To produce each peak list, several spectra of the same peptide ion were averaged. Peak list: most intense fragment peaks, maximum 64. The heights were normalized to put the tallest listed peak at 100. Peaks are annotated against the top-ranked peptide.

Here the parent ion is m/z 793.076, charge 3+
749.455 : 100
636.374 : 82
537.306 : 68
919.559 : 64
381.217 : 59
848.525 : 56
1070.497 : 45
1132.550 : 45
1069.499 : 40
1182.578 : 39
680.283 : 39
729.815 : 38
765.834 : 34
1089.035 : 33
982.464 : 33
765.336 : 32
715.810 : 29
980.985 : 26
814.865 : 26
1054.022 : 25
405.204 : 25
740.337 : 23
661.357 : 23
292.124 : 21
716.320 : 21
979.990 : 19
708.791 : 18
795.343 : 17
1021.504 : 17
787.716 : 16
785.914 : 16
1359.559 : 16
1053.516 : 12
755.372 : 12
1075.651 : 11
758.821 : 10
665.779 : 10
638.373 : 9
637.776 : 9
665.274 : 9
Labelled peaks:
749.455: y(7)+
636.374: y(6)+
537.306: y(5)+
919.559: y(9)+
381.217: y(3)+
848.525: y(8)+
1132.550: y(21)++
680.283: b(12)++
729.815: b(13)++
765.834: b(14)++ isotope
1089.035: y(20)++
765.336: b(14)++
814.865: b(15)++
1054.022: y(19)++ isotope
979.990: y(18)++
785.914: y(15)++
1359.559: b(12)+
1053.516: y(19)++
755.372: y(21)+++
1075.651: y(11)+
Top hit: ISAFEC[+57.0215]VHDGWGVAVLVGVPHK (99%)
Mods: carbamidomethylation on C6; Chemical formula: C109H165N29O29S; Cleavages seen: 13 of 21

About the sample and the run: Source organism: Zea mays. Fragmentation was carried out by CID.